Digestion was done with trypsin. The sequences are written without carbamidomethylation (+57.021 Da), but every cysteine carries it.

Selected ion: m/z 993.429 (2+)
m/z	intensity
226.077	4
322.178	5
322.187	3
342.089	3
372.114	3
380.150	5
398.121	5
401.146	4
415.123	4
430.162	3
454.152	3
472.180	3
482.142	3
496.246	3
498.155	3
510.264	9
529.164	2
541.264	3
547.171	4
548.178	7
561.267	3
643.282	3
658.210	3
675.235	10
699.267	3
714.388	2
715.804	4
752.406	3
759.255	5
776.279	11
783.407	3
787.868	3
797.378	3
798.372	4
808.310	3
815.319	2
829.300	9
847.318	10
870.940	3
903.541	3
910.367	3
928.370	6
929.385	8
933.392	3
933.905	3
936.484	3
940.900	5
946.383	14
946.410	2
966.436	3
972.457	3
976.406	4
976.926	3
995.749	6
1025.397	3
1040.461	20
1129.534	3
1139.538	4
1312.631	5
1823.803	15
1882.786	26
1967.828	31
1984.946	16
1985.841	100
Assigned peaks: 322.19 is y2; 510.26 is y4; 797.38 is y7; 1040.46 is y9; 1139.54 is y10; 547.17 is b5; 675.24 is b6; 776.28 is b7; 847.32 is b8; 946.38 is b9; 561.27 is y10-H2O^2; 398.12 is b4-H2O; 529.16 is b5-H2O; 658.21 is b6-NH3; 759.26 is b7-NH3; 829.30 is b8-H2O; 928.37 is b9-H2O; 929.39 is b9-NH3; 1985.84 is p
Sequence: DGNEMQTAVQDGTETSFR
Assignment confidence: good, 90%
Also possible: none
Modifications: none
Molecular formula: C79H124N24O34S
Share of listed intensity explained: 50%
Order not fixed by the main ion series: D1-M5, Q10-D11, G12-E14, T15-S16, F17-R18